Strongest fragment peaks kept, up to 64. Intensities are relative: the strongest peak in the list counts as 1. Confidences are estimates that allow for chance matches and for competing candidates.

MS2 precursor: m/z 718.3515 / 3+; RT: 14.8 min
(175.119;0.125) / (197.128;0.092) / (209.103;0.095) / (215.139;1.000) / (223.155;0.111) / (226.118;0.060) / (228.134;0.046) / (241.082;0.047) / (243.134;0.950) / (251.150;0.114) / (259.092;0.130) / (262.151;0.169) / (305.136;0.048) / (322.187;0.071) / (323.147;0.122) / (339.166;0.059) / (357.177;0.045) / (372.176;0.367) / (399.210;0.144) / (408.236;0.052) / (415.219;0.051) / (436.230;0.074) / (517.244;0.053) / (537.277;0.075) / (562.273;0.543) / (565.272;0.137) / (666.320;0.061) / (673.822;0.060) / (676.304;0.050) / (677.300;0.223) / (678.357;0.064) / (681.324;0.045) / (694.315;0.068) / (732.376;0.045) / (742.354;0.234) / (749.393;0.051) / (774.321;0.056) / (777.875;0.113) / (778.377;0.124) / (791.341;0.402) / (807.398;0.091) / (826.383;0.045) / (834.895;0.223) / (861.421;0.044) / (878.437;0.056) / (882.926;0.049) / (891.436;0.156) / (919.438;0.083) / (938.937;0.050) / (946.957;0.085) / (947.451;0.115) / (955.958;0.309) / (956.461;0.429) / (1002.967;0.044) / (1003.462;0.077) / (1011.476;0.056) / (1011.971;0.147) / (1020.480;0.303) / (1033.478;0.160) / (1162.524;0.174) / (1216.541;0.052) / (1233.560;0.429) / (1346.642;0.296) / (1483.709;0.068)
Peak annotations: {"175.12": "y(1)", "209.10": "int(AH)", "215.14": "a(2)", "223.16": "int(HL-CO)", "228.13": "int(LN)", "241.08": "int(EE-H2O)", "243.13": "b(2)", "251.15": "int(HL)", "259.09": "int(EE)", "262.15": "y(2)", "322.19": "int(AHL)", "323.15": "int(NAH)", "339.17": "int(ELN-H2O)", "357.18": "int(ELN)", "372.18": "b(3)", "399.21": "y(3)", "436.23": "int(LNAH)", "517.24": "y(8)++", "562.27": "y(4)", "673.82": "y(11)++", "677.30": "y(5)", "742.35": "y(12)++", "774.32": "y(6)-NH3", "777.88": "y(13)++", "778.38": "y(13)++ isotope", "791.34": "y(6)", "807.40": "b(7)", "826.38": "y(14)-NH3++", "834.90": "y(14)++", "882.93": "y(15)-NH3++", "891.44": "y(15)++", "919.44": "y(7)", "946.96": "y(16)-H2O++", "947.45": "y(16)-NH3++", "955.96": "y(16)++", "956.46": "y(16)++ isotope", "1011.48": "y(17)-H2O++", "1011.97": "y(17)-NH3++", "1020.48": "y(17)++", "1033.48": "y(8)", "1162.52": "y(9)", "1216.54": "y(10)-NH3", "1233.56": "y(10)", "1346.64": "y(11)", "1483.71": "y(12)"}
Peptide: IEELNAHLAENKNDYHSR
Probability correct: 99%
Next best: n/a
Mods: none | Theoretical neutral mass: 2152.0297 Da | Mass error: +1.4 ppm | Explained intensity: 88% | Bonds covered: 17 of 17 | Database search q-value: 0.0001 | Measured neutral mass: 2152.033 Da

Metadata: In terms of species, the sample is from Roseburia intestinalis L1-82. Sample details: strain: L1-82; genome: PRJNA30005; medium: YCFA with 0.5% glucose; time: mid-exponential phase. Protein cleavage by trypsin. The fragmentation method was HCD, and the measurements were made on Q Exactive.